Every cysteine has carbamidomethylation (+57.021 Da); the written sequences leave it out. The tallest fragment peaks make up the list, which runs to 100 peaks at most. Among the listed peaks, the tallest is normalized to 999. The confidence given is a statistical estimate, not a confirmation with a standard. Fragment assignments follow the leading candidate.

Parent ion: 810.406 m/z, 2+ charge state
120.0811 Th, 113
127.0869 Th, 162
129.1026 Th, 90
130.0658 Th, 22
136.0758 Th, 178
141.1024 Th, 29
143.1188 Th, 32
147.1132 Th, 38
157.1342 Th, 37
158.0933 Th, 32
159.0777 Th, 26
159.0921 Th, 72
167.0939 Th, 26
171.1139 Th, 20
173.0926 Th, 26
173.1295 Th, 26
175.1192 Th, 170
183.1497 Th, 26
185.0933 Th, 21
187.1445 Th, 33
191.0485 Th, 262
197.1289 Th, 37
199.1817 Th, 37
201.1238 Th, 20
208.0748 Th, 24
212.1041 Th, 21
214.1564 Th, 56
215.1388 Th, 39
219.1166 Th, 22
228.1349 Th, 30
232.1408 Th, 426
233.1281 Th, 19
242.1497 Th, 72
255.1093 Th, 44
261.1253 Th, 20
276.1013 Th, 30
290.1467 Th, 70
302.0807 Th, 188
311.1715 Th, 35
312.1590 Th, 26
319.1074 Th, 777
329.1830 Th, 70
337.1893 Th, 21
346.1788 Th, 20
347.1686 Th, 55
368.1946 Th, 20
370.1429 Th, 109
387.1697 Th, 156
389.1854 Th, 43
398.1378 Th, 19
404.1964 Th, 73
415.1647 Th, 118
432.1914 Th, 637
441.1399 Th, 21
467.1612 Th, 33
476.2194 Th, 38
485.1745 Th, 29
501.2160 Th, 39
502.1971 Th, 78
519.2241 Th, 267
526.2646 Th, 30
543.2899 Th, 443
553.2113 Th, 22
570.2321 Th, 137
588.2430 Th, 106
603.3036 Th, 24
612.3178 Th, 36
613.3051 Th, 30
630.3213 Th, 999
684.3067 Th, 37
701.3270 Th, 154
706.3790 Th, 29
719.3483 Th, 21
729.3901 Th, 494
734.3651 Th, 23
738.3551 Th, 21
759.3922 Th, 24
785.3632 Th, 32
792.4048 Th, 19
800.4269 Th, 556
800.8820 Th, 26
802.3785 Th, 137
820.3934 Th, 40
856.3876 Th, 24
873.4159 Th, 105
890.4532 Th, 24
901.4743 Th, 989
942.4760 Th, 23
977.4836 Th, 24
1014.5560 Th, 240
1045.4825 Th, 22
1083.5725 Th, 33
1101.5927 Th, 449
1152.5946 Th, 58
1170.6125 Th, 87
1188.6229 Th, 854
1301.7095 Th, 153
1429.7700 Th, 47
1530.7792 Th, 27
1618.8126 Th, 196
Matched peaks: 175.1192 = y1, 232.1408 = y2, 347.1686 = y3, 543.2899 = y5, 630.3213 = y6, 729.3901 = y7, 800.4269 = y8, 901.4743 = y9, 1014.5560 = y10, 1101.5927 = y11, 1188.6229 = y12, 1301.7095 = y13, 1429.7700 = y14, 191.0485 = b1, 319.1074 = b2, 432.1914 = b3, 519.2241 = b4, 820.3934 = b7, 158.0933 = y1-NH3, 526.2646 = y5-NH3, 1083.5725 = y11-H2O, 1170.6125 = y12-H2O, 706.3790 = y14-H2O²⁺, 255.1093 = b2-CH4SO, 302.0807 = b2-NH3, 368.1946 = b3-CH4SO, 415.1647 = b3-NH3, 501.2160 = b4-H2O, 502.1971 = b4-NH3, 588.2430 = b5-H2O, 701.3270 = b6-H2O, 802.3785 = b7-H2O, 873.4159 = b8-H2O, 404.1964 = a3, 143.1188 = internal-AV-CO, 171.1139 = internal-AV, 173.0926 = internal-TA, 173.1295 = internal-LS-CO, 185.0933 = internal-SP, 187.1445 = internal-LT-CO, 197.1289 = internal-PV, 201.1238 = internal-LS, 214.1564 = internal-QL-CO, 215.1388 = internal-LT, 242.1497 = internal-QL, 311.1715 = internal-QLS-H2O, 329.1830 = internal-QLS
Plausible peptides: {"[Carbamyl]-M[Oxidation]QLSSLTAVSPVDGR": "high"}
Modifications: carbamylation on the N-terminus and oxidation on M1; Molecular formula: C66H114N20O25S; Intensity explained: 80%; Cleavages seen: 13 of 14; Protein match: Adenylosuccinate lyase (purB, Q9I0K9); Precursor neutral mass: 1618.797 Da

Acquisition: organism=Pseudomonas aeruginosa BWHPSA046. Conditions of this sample: strain: PAO1; material: total cell lysate; extract: streptavidin enrichment of desthiobiotin-clicked proteins. The sample was digested using trypsin. The instrument used was Q Exactive Plus. The peak lists were processed by MaxQuant, which moves fragments of known charge to their 1+ m/z.